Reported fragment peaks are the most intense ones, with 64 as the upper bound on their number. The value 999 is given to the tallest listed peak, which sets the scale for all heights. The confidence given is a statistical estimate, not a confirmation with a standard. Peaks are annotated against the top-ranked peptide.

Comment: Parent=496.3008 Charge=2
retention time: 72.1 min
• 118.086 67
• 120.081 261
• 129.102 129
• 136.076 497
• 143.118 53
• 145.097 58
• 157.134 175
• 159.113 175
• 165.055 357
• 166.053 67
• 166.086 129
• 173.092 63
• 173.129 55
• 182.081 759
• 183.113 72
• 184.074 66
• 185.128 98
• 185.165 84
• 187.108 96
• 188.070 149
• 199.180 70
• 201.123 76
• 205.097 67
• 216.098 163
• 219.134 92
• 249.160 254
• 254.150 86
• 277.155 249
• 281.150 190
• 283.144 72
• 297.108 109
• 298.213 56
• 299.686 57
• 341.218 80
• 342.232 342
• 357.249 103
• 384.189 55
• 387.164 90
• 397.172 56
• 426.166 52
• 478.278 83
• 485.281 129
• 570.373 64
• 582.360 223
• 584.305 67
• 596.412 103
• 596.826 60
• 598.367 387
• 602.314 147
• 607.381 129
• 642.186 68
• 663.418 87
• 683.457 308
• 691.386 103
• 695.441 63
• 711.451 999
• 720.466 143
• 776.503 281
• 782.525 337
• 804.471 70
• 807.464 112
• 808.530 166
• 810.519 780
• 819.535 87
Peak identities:
182.081  y1 +Y
281.150  y2 +V
663.418  y5 +RLI
776.503  y6 +I
216.098  b2 +SQ
485.281  b4 +IR
598.367  b5 +L
299.686  b5++
711.451  b6 +I
810.519  b7 +V
570.373  a5
683.457  a6
782.525  a7
136.076  immonium Y
Peptide: SQIRLIVY
ID confidence: 0.99
Modifications: none | Chemical formula: C46H78N12O12 | Calculated mass: 990.5862 Da | Mass error: +0.8 ppm | Intensity explained: 47% | Bond coverage: 6 of 7 | Species: Homo sapiens | Order not shown by the fragments: S1-Q2

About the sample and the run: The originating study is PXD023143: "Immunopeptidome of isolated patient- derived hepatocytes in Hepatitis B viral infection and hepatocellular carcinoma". In terms of species, the sample is from Homo sapiens. Sample conditions: extract: HLA-I bound peptides (immunoprecipitation). No protease was added before measurement. The instrument in this experiment was Orbitrap Fusion Lumos; ions were fragmented by HCD.